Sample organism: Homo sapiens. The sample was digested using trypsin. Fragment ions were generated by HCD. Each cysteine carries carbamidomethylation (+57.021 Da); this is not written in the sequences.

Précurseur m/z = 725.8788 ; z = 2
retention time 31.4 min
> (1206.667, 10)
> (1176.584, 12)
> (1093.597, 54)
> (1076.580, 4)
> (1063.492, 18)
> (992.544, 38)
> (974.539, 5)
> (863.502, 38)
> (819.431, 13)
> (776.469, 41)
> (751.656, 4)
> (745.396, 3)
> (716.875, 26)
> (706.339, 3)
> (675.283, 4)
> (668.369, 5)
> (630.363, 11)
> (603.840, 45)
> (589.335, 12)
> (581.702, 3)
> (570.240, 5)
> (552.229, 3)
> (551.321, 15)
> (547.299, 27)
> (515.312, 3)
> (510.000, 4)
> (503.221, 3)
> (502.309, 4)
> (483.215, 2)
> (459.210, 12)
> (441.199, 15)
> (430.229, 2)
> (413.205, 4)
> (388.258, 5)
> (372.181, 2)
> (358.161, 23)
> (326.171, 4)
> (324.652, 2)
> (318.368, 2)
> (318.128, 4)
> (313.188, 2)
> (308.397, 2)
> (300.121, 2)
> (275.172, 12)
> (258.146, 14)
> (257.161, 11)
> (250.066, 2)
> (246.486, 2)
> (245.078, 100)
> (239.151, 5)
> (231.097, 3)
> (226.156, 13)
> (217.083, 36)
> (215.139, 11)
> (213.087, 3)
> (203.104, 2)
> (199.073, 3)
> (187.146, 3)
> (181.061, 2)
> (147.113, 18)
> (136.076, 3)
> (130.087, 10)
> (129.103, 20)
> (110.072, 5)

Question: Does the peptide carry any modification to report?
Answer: No reportable modification.

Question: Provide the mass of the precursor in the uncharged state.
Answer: M = (m/z − 1.00728) × 2 = 1449.743 Da.

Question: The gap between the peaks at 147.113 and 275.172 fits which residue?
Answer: The residue matching the gap of 128.059 is glutamine (Q), residue mass 128.059.

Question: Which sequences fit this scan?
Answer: DELTESPKYIQK, near certain, 99%

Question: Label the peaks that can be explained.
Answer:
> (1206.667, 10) [y10]
> (1176.584, 12) [b10]
> (1093.597, 54) [y9]
> (1076.580, 4) [?]
> (1063.492, 18) [b9]
> (992.544, 38) [y8]
> (974.539, 5) [y8-H2O]
> (863.502, 38) [y7]
> (819.431, 13) [?]
> (776.469, 41) [y6]
> (751.656, 4) [?]
> (745.396, 3) [?]
> (716.875, 26) [p-H2O++]
> (706.339, 3) [?]
> (675.283, 4) [b6]
> (668.369, 5) [y11++]
> (630.363, 11) [int(PKYIQ)]
> (603.840, 45) [y10++]
> (589.335, 12) [?]
> (581.702, 3) [?]
> (570.240, 5) [b5-H2O]
> (552.229, 3) [?]
> (551.321, 15) [y4]
> (547.299, 27) [y9++]
> (515.312, 3) [?]
> (510.000, 4) [?]
> (503.221, 3) [?]
> (502.309, 4) [?]
> (483.215, 2) [?]
> (459.210, 12) [b4]
> (441.199, 15) [b4-H2O]
> (430.229, 2) [?]
> (413.205, 4) [?]
> (388.258, 5) [y3]
> (372.181, 2) [?]
> (358.161, 23) [b3]
> (326.171, 4) [?]
> (324.652, 2) [?]
> (318.368, 2) [?]
> (318.128, 4) [int(TES)]
> (313.188, 2) [int(SPK)]
> (308.397, 2) [?]
> (300.121, 2) [int(TES-H2O)]
> (275.172, 12) [y2]
> (258.146, 14) [y2-NH3]
> (257.161, 11) [y2-H2O]
> (250.066, 2) [?]
> (246.486, 2) [?]
> (245.078, 100) [b2]
> (239.151, 5) [?]
> (231.097, 3) [int(TE)]
> (226.156, 13) [int(PK)]
> (217.083, 36) [a2]
> (215.139, 11) [int(LT)]
> (213.087, 3) [int(TE-H2O)]
> (203.104, 2) [int(TE-CO)]
> (199.073, 3) [?]
> (187.146, 3) [int(LT-CO)]
> (181.061, 2) [?]
> (147.113, 18) [y1]
> (136.076, 3) [imm(Y)]
> (130.087, 10) [y1-NH3]
> (129.103, 20) [y1-H2O]
> (110.072, 5) [?]

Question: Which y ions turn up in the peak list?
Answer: y1, y2, y3, y4, y6, y7, y8, y9, y10 and y11.